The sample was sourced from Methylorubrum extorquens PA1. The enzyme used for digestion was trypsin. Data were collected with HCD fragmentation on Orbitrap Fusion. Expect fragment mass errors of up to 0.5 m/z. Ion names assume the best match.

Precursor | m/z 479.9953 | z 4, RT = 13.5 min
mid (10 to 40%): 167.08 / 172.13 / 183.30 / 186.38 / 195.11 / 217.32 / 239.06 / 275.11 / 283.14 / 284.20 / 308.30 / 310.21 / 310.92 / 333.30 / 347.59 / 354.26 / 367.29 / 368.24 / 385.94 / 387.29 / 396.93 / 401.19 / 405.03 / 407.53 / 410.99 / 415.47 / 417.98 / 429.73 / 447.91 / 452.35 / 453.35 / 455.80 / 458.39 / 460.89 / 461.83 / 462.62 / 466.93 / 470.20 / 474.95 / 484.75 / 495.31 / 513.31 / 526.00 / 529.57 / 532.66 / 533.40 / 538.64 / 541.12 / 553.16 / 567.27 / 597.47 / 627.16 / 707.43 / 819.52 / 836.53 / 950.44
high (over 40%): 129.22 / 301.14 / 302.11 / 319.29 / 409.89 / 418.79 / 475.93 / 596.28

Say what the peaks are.
| m/z | ion |
|---|---|
| 301.14 | y3 |
| 495.31 | y5 |
| 596.28 | y6 |
| 484.75 | y9^2+ |
| 541.12 | y10^2+ |
| 627.16 | y12^2+ |
| 239.06 | b2 |
| 367.29 | b3 |
| 333.30 | b7^2+ |
| 836.53 | b9 |
| 418.79 | b9^2+ |
| 129.22 | y1-H2O |
| 283.14 | y3-H2O |
| 409.89 | b9-H2O^2+ |

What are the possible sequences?
THKGGALGNIDEQTGHPGK
Est. probability: 99%

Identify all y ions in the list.
y3, y5, y6, y9, y10 and y12.